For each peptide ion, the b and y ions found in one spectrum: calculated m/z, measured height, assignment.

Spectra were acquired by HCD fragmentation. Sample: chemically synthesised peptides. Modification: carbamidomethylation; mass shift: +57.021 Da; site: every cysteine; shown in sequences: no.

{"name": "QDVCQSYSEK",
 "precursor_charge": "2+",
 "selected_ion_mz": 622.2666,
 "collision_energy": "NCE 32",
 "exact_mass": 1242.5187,
 "mz_values": [1115.467, 1000.440, 901.372, 741.341, 526.251, 503.192, 500.724, 451.190, 363.187, 343.161, 276.155, 244.093, 147.113],
 "intensity_values": [20, 41, 100, 48, 29, 4, 5, 25, 59, 28, 15, 39, 31],
 "ann": ["y9", "y8", "y7", "y6", "y4", "b4", "y8^2", "y7^2", "y3", "b3", "y2", "b2", "y1"]}

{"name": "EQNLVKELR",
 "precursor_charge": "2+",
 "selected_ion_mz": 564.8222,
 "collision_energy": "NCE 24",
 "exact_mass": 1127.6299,
 "mz_values": [871.536, 841.441, 757.493, 644.409, 584.304, 545.341, 500.301, 485.235, 436.272, 417.246, 372.151, 288.203, 258.108, 175.119],
 "intensity_values": [62, 48, 24, 67, 14, 57, 38, 19, 33, 29, 19, 100, 24, 14],
 "ann": ["y7", "b7", "y6", "y5", "b5", "y4", "y8^2", "b4", "y7^2", "y3", "b3", "y2", "b2", "y1"]}

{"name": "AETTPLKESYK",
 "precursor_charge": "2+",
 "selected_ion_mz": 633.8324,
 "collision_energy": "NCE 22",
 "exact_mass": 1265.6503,
 "mz_values": [1120.552, 1066.578, 965.530, 957.489, 870.457, 864.483, 598.314, 533.793, 526.251, 483.269, 432.745, 403.182, 397.208, 302.135, 201.087, 147.113],
 "intensity_values": [13, 31, 17, 5, 15, 95, 20, 100, 6, 25, 17, 13, 13, 17, 29, 15],
 "ann": ["b10", "y9", "y8", "b9", "b8", "y7", "y10^2", "y9^2", "y4", "y8^2", "y7^2", "b4", "y3", "b3", "b2", "y1"]}

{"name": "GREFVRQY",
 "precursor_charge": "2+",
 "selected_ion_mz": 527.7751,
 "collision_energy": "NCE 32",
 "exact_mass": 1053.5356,
 "mz_values": [841.420, 745.410, 712.378, 589.309, 565.309, 490.241, 466.241, 437.238, 373.209, 343.172, 310.140, 214.130, 182.081],
 "intensity_values": [61, 11, 42, 53, 27, 21, 27, 48, 94, 15, 15, 23, 100],
 "ann": ["y6", "b6", "y5", "b5", "y4", "b4", "y3", "b7^2", "b6^2", "b3", "y2", "b2", "y1"]}

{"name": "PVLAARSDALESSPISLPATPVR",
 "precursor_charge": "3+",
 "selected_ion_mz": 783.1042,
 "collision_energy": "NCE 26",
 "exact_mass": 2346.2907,
 "mz_values": [1707.928, 1353.737, 1297.675, 1224.695, 1210.643, 1137.663, 1125.626, 1123.611, 1076.092, 1050.631, 1019.550, 994.568, 953.578, 881.484, 840.494, 810.447, 797.925, 754.409, 753.462, 697.867, 649.341, 640.378, 608.388, 605.825, 569.335, 562.309, 543.325, 525.819, 497.788, 472.288, 452.287, 441.246, 381.250, 371.240, 320.692, 310.213, 197.128, 175.119],
 "intensity_values": [3, 1, 30, 5, 6, 4, 3, 12, 7, 48, 5, 10, 9, 6, 36, 3, 6, 10, 12, 4, 5, 100, 2, 11, 5, 18, 3, 31, 4, 2, 1, 3, 2, 5, 15, 4, 8, 1],
 "ann": ["b17", "y13", "b13", "y12", "b12", "y11", "y22^2", "b11", "y21^2", "y10", "y20^2", "b10", "y9", "b9", "y8", "b8", "b16^2", "b15^2", "y7", "b14^2", "b13^2", "y6", "b6", "b12^2", "y11^2", "b11^2", "y5", "y10^2", "b10^2", "y4", "b5", "b9^2", "b4", "y3", "y6^2", "b3", "b2", "y1"]}

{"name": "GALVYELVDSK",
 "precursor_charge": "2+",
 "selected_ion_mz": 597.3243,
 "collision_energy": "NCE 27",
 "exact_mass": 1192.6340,
 "mz_values": [1065.583, 952.499, 853.430, 746.408, 690.367, 633.324, 561.324, 533.295, 504.282, 476.753, 448.240, 427.219, 349.172, 341.218, 242.150, 234.145, 147.113, 129.066],
 "intensity_values": [4, 35, 100, 2, 20, 2, 11, 3, 2, 2, 7, 3, 13, 15, 59, 8, 1, 3],
 "ann": ["y9", "y8", "y7", "b7", "y6", "b6", "y5", "y9^2", "b5", "y8^2", "y4", "y7^2", "y3", "b4", "b3", "y2", "y1", "b2"]}

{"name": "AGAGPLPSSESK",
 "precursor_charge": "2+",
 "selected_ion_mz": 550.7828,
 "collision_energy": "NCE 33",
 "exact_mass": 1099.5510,
 "mz_values": [1029.521, 972.500, 901.463, 844.441, 747.388, 634.304, 537.251, 515.264, 486.753, 467.261, 451.235, 450.219, 422.724, 374.198, 363.187, 354.177, 317.656, 257.124, 234.145, 200.103, 147.113, 129.066],
 "intensity_values": [1, 2, 17, 25, 8, 100, 4, 1, 1, 5, 9, 3, 13, 1, 1, 2, 4, 11, 7, 8, 2, 12],
 "ann": ["y11", "y10", "y9", "y8", "y7", "y6", "y5", "y11^2", "y10^2", "b6", "y9^2", "y4", "y8^2", "y7^2", "y3", "b5", "y6^2", "b4", "y2", "b3", "y1", "b2"]}

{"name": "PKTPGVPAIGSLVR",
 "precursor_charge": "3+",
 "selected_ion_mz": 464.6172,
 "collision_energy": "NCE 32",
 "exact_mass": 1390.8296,
 "mz_values": [812.499, 748.435, 715.446, 644.409, 580.345, 533.324, 531.325, 481.277, 474.303, 406.753, 387.271, 374.721, 339.203, 327.203, 290.676, 274.187, 226.155, 175.119],
 "intensity_values": [24, 11, 41, 62, 15, 2, 100, 2, 14, 30, 4, 5, 5, 8, 2, 4, 15, 9],
 "ann": ["y8", "b8", "y7", "y6", "b6", "y11^2", "y5", "b5", "y4", "y8^2", "y3", "b8^2", "b7^2", "b3", "b6^2", "y2", "b2", "y1"]}

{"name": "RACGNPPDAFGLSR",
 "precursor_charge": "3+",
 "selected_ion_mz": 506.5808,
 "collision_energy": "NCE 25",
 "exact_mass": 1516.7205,
 "mz_values": [959.495, 939.410, 868.373, 862.442, 765.389, 650.362, 579.325, 559.241, 480.251, 470.209, 445.198, 434.690, 432.257, 431.725, 388.176, 375.235, 328.650, 290.166, 280.124, 262.151],
 "intensity_values": [3, 6, 5, 38, 19, 10, 15, 100, 82, 4, 3, 3, 22, 6, 4, 2, 5, 4, 9, 2],
 "ann": ["y9", "b9", "b8", "y8", "y7", "y6", "y5", "b5", "y9^2", "b9^2", "b4", "b8^2", "y4", "y8^2", "b3", "y3", "b6^2", "y5^2", "b5^2", "y2"]}

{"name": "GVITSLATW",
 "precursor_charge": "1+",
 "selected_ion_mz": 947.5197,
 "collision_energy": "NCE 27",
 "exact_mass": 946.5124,
 "mz_values": [791.430, 743.430, 678.346, 642.382, 571.345, 458.261, 377.182, 371.229, 306.145, 270.181, 205.097],
 "intensity_values": [17, 50, 100, 73, 78, 70, 24, 42, 71, 16, 39],
 "ann": ["y7", "b8", "y6", "b7", "b6", "b5", "y3", "b4", "y2", "b3", "y1"]}

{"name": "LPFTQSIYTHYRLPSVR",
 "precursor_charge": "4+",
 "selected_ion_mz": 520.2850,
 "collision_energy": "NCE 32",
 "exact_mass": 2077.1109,
 "mz_values": [934.494, 860.960, 810.930, 810.436, 746.407, 702.891, 674.351, 655.683, 646.349, 623.332, 587.319, 574.309, 571.356, 564.817, 540.956, 540.627, 514.293, 497.940, 468.930, 459.260, 458.272, 445.764, 431.235, 376.881, 343.198, 211.144, 175.119],
 "intensity_values": [8, 26, 24, 24, 48, 17, 7, 14, 100, 6, 3, 9, 1, 40, 2, 2, 25, 3, 2, 3, 4, 11, 7, 4, 5, 8, 6],
 "ann": ["y15^2", "y14^2", "b13^2", "y13^2", "y12^2", "y11^2", "b6", "y16^3", "y10^2", "y15^3", "b5", "y14^3", "y5", "y9^2", "b13^3", "y13^3", "y8^2", "y12^3", "y11^3", "b4", "y4", "y7^2", "y10^3", "y9^3", "y8^3", "b2", "y1"]}

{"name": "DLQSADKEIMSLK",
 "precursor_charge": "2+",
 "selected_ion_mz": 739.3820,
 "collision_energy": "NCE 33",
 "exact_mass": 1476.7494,
 "mz_values": [1331.651, 1249.646, 1218.567, 1131.535, 1121.587, 1034.555, 1000.495, 963.518, 887.411, 848.491, 758.368, 720.396, 681.869, 630.273, 625.326, 591.353, 561.297, 517.781, 515.246, 500.751, 482.263, 478.269, 444.209, 424.749, 357.177, 347.229, 260.197, 229.118, 147.113],
 "intensity_values": [4, 16, 8, 12, 100, 39, 24, 39, 31, 35, 4, 27, 29, 8, 49, 29, 31, 6, 4, 2, 2, 43, 22, 4, 41, 55, 37, 65, 78],
 "ann": ["b12", "y11", "b11", "b10", "y10", "y9", "b9", "y8", "b8", "y7", "b7", "y6", "y12^2", "b6", "y11^2", "y5", "y10^2", "y9^2", "b5", "b9^2", "y8^2", "y4", "b4", "y7^2", "b3", "y3", "y2", "b2", "y1"]}